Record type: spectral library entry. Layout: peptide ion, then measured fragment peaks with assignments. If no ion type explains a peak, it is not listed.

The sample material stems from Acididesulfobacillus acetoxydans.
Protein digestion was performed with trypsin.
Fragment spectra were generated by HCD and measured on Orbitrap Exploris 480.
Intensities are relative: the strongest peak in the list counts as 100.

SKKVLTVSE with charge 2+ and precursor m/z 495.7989
102.056 | 7 = imm. E
130.051 | 6 = y1-H2O
148.061 | 43 = y1
173.129 | 9 = int(TV-CO)
183.115 | 2 = int(TV-H2O)
187.109 | 5 = int(VS)
187.145 | 2 = int(LT-CO)
197.131 | 3 = int(LT-H2O)
198.125 | 3 = b2-H2O
199.110 | 2 = b2-NH3
201.126 | 6 = int(TV)
215.140 | 3 = int(LT)
216.136 | 10 = b2
217.083 | 20 = y2-H2O
235.094 | 100 = y2
296.198 | 3 = int(VLT-H2O)
314.209 | 2 = int(VLT)
329.220 | 3 = b6++
334.164 | 5 = y3
341.257 | 2 = int(KVL)
344.230 | 6 = b3
369.751 | 4 = b7-H2O++
378.756 | 2 = b7++
401.243 | 2 = int(LTVS)
413.266 | 4 = b8-H2O++
422.270 | 5 = b8++
425.290 | 4 = b4-H2O
435.214 | 3 = y4
442.304 | 3 = int(KVLT)
443.300 | 12 = b4
486.795 | 7 = p-H2O++
487.288 | 3 = p-NH3++
528.389 | 3 = a5
548.298 | 2 = y5
556.385 | 15 = b5
639.421 | 7 = b6-H2O
657.435 | 18 = b6
728.510 | 3 = a7
738.492 | 14 = b7-H2O
756.502 | 32 = b7
775.461 | 14 = y7
825.520 | 2 = b8-H2O
843.537 | 8 = b8
Posterior probability: 99%

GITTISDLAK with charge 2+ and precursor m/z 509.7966
129.103 | 26 = y1-H2O
130.087 | 9 = y1-NH3
143.119 | 100 = a2
147.114 | 11 = y1
171.114 | 30 = b2
185.094 | 7 = int(TT-H2O)
187.146 | 5 = int(IT-CO)
200.141 | 2 = y2-H2O
203.104 | 9 = int(TT)
215.140 | 3 = int(IT)
218.152 | 6 = y2
254.153 | 5 = b3-H2O
272.164 | 4 = b3
316.152 | 5 = int(ISD)
331.235 | 10 = y3
355.202 | 5 = b4-H2O
387.191 | 5 = int(SDLA)
416.227 | 26 = y8-NH3++
446.266 | 3 = y4
500.787 | 10 = p-H2O++
533.295 | 33 = y5
646.380 | 45 = y6
747.426 | 32 = y7
848.479 | 53 = y8
Posterior probability: 99%

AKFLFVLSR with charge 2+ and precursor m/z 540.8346
120.081 | 64 = imm. F
175.121 | 6 = y1
183.114 | 4 = b2-NH3
200.140 | 25 = b2
262.153 | 4 = y2
329.199 | 6 = b3-H2O
347.209 | 16 = b3
375.238 | 6 = y3
389.258 | 2 = int(KFL)
432.301 | 3 = a4
460.294 | 4 = b4
474.308 | 14 = y4
505.317 | 9 = y8++
604.353 | 2 = y5-NH3
621.375 | 45 = y5
734.461 | 52 = y6
881.529 | 100 = y7
Posterior probability: 99%